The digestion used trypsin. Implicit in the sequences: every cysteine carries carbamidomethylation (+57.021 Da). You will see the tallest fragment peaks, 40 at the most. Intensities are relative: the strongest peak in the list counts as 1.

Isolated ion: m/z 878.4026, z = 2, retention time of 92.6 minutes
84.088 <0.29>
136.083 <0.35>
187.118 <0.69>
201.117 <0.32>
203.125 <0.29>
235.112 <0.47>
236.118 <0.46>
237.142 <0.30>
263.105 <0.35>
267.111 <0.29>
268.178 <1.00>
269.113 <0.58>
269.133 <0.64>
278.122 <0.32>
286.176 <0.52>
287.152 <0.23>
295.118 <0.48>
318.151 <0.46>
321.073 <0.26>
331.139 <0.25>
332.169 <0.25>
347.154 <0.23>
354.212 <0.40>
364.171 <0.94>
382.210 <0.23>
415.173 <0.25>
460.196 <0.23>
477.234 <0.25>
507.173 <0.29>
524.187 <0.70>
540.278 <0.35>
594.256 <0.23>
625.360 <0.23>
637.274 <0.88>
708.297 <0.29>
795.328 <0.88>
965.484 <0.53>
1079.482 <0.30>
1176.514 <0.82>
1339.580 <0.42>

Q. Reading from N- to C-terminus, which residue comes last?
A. Lysine (K)

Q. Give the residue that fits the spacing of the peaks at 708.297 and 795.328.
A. Measured gap 87.031 versus residue mass 87.032: a match to serine (S).

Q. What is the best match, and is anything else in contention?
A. VSVMYPNGLSALCCGK - near certain, 99%

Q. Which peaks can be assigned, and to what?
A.
y(3): 364.171
y(5): 637.274
y(7): 795.328
y(11): 1176.514
y(4): 524.187
y(9): 965.484
b(3): 286.176
y(12): 1339.580
y(10): 1079.482
y(4)-NH3: 507.173
y(6): 708.297

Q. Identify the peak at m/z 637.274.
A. The peak at m/z 637.274 is assigned to y(5), which represents the last 5 residues (LCCGK), charge 1+.

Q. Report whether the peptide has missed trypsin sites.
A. Count: 0.

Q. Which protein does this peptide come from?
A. D-lactate dehydrogenase (cytochrome) (HG562_05985, A0AAE7P8G0, Helicobacter pylori), residues 751 to 766.